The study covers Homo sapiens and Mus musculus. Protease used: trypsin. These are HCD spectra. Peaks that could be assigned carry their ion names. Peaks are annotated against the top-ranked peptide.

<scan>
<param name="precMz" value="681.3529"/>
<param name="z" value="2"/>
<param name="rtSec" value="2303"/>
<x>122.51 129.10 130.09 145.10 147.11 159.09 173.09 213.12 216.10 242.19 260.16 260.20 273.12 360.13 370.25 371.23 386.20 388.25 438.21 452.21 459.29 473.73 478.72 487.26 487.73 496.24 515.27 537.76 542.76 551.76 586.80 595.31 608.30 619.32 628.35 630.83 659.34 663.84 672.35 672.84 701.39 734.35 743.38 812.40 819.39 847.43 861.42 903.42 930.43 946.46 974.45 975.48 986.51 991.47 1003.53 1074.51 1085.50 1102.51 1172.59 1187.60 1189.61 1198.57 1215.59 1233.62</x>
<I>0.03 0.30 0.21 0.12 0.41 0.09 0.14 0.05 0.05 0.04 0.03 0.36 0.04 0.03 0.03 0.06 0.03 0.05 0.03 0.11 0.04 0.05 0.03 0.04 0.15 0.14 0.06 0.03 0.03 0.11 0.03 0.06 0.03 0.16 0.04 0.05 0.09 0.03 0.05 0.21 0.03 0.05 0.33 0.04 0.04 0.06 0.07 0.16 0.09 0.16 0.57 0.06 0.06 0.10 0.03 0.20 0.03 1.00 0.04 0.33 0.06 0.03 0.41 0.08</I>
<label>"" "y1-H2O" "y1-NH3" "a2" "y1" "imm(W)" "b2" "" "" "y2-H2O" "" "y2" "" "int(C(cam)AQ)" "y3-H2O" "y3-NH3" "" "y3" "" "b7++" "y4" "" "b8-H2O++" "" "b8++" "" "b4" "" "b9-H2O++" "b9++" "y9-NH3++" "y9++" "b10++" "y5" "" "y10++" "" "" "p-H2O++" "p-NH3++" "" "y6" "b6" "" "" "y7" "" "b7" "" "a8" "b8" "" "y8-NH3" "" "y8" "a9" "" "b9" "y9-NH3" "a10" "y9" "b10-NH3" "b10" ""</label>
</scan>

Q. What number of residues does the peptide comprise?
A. Number of residues: 11.

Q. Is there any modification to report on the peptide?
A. Yes. Mods: carbamidomethylation on C7.

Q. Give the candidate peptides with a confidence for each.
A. TAWRLDC(cam)AQLK
Estimated confidence: secure, 99%
Likely co-fragmented peptide: NTGIIC(cam)TIGPASR (2+, m/z 680.36): 216.10 b2, 273.12 b3, 386.20 b4, 487.26 y5, 701.39 y7, 861.42 y8